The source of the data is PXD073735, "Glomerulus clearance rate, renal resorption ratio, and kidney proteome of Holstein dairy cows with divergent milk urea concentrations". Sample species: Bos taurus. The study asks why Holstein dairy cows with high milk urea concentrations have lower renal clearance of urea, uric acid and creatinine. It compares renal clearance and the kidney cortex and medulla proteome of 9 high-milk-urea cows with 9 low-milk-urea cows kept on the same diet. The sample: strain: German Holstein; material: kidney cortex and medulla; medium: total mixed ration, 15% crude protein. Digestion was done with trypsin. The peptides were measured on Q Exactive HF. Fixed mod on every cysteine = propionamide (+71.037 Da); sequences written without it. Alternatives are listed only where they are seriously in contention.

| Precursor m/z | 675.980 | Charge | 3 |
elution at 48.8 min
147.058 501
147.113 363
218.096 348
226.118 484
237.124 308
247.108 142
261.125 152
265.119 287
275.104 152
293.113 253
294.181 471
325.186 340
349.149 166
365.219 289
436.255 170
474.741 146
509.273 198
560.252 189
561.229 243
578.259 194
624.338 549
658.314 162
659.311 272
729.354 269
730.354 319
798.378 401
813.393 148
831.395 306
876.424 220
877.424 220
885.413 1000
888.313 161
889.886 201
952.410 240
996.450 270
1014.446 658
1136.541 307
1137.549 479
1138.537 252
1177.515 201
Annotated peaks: 885.413: y8; 1014.446: y9; 624.338: y6; 294.181: y2; 798.378: y7; 147.113: y1; 730.354: b7-H2O; 237.124: internal TY-CO; 831.395: b8-H2O; 365.219: y3; 265.119: internal TY; 659.311: b6-H2O; 996.450: y9-H2O; 293.113: internal YE; 561.229: b5-NH3; 1177.515: y10; 578.259: b5; 560.252: b5-H2O; 436.255: y4; 349.149: b3; 275.104: b2-NH3; 247.108: internal TY-H2O
Plausible peptides:
  QYGQTVATYESCSTAAFK	0.99
Modifications: only the fixed ones
Theoretical neutral mass: 2024.9150 Da
Source protein: Carnitine O-palmitoyltransferase 2, mitochondrial (CPT2, Q2KJB7)
Taxon: Bos taurus
Observed mass: 2024.918 Da
Residues the ladder does not order: Q1-G3, Q4-T5, V6-T8, S13-T14
Looks chimeric with: CACSNHEPYFGYSGAFK (3+, m/z 674.95): 509.273: y5; 729.354: y7; 876.424: y8; 1136.541: y10